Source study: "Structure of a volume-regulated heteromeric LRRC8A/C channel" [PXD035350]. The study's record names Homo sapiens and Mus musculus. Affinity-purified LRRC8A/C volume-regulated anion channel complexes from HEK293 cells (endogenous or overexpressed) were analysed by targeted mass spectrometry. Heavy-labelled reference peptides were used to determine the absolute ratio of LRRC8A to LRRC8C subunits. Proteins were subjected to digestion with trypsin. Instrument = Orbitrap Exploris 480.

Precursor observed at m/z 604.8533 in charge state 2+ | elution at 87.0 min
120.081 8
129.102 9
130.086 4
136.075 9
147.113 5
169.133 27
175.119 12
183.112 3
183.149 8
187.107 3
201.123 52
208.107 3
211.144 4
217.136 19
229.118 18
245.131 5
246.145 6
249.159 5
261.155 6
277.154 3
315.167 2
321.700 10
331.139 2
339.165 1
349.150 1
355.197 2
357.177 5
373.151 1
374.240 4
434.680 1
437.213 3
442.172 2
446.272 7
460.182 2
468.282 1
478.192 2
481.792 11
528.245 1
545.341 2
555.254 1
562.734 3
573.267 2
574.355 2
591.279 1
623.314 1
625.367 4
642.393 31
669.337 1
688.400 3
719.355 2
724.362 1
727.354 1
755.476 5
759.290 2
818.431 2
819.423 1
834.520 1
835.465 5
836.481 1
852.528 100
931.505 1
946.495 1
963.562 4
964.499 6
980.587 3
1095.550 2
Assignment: DLQPLPVSALR
Estimated probability: 99%
Modified residues: none
Formula: C54H93N15O16
Monoisotopic mass: 1207.6925 Da
Mass error: -0.4 ppm
Share of listed intensity explained: 62%
Bond coverage: 7 of 10
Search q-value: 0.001
Observed mass: 1207.692 Da
Termini: one end was not made by the enzyme
Residues whose order the peaks leave open: D1-L2, S8-L10
Peaks accounted for: y1 175.119, internal PL-CO 183.149, internal VS 187.107, a2 201.123, internal PL 211.144, b2 229.118, y6^2 321.700, b3-H2O 339.165, internal PVSA 355.197, b3 357.177, y4 446.272, internal PVSAL 468.282, y9-H2O^2 481.792, y5 545.341, y6-NH3 625.367, y6 642.393, y7 755.476, y8-H2O 834.520, y8 852.528, y9-NH3 963.562, y9 980.587